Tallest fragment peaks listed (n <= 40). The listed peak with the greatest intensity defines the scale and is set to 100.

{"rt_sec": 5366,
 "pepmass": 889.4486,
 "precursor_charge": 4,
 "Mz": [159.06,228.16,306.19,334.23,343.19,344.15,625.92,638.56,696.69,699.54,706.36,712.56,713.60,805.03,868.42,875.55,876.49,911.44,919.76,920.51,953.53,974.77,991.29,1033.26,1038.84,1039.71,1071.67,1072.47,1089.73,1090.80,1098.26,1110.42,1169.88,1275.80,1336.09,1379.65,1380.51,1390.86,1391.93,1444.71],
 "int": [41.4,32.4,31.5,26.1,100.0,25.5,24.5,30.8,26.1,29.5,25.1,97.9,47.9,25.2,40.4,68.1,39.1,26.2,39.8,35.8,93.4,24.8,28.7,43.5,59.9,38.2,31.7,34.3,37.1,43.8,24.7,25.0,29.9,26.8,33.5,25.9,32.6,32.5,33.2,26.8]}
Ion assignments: 712.56 = y6; 875.55 = y7; 1089.73 = y9; 1275.80 = y10; 638.56 = y10++; 1390.86 = y11; 1336.09 = y22++; 1379.65 = y23++; 1038.84 = y27+++; 228.16 = b2; 343.19 = b3; 699.54 = b7; 1071.67 = y28+++ or y9-H2O; 159.06 = W immonium; 713.60 = y6 iso1; 876.49 = y7 iso1; 1391.93 = y11 iso1
Match: LNDVGSIVSPFRDM[Oxidation]TTSQTVDWDVYPLKLNK
Certainty: 0.90
Modified residues: oxidation on M14
Chemical formula: C158H248N40O51S
Calculated mass: 3553.7763 Da
Share of listed intensity explained: 50%
Backbone bonds with an ion: 11 of 30
Neutral mass: 3553.765 Da

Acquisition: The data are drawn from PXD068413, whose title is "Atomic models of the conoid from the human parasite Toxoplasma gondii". The material is from Toxoplasma gondii. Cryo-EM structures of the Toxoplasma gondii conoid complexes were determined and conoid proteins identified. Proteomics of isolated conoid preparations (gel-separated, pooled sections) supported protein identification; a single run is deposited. The digesting enzyme was trypsin. The peptides were measured on Orbitrap Eclipse. Fragment masses are of low resolution, good to about 0.5 m/z.